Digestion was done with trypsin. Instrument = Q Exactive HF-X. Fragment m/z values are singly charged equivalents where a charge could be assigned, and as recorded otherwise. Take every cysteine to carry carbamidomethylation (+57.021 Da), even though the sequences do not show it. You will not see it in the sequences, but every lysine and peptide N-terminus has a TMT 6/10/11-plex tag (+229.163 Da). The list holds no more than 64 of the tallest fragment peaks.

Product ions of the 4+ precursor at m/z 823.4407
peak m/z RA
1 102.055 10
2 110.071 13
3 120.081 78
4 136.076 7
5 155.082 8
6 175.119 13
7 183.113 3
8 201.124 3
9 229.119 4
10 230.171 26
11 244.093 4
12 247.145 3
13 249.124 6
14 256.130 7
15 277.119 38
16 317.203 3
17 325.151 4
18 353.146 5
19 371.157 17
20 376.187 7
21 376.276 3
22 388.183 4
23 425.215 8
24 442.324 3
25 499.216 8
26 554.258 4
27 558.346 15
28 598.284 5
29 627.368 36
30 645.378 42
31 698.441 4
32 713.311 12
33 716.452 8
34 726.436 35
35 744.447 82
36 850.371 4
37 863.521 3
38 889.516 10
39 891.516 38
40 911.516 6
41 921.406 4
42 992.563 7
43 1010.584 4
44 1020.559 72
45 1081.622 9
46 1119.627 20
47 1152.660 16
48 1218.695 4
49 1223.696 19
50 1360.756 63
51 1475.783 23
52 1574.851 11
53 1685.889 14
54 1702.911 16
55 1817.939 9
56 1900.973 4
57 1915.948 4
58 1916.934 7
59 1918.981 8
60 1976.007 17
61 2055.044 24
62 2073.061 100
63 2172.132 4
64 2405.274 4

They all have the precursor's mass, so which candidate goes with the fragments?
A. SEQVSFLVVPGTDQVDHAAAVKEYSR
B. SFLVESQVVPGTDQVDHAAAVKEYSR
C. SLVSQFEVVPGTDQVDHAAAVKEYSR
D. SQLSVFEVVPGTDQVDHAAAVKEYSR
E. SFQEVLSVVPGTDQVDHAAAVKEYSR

D

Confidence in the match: 99%
Assignments: immonium E 102.055; immonium H 110.071; immonium F 120.081; immonium Y 136.076; int PG 155.082; y1 175.119; int LS-H2O 183.113; int LS 201.124; int EV 229.119; intact tag 230.171; int DQ 244.093; int VF 247.145; int FE-CO 249.124; int PGT 256.130; int FE 277.119; b1 317.203; int PGTD 371.157; int VFE 376.187; y3 425.215; int PGTDQ 499.216; y4 554.258; b3 558.346; int PGTDQV 598.284; b4-H2O 627.368; b4 645.378; a5 716.452; b5-H2O 726.436; b5 744.447; a6 863.521; b6 891.516; y5 911.516; a7 992.563; y6 1010.584; b7 1020.559; y7 1081.622; b8 1119.627; y8 1152.660; b9 1218.695; y9 1223.696; y10 1360.756; y11 1475.783; y12 1574.851; y13-NH3 1685.889; y13 1702.911; y14 1817.939; y15-H2O 1900.973; y15 1918.981; y16 1976.007; y17-H2O 2055.044; y17 2073.061; y18 2172.132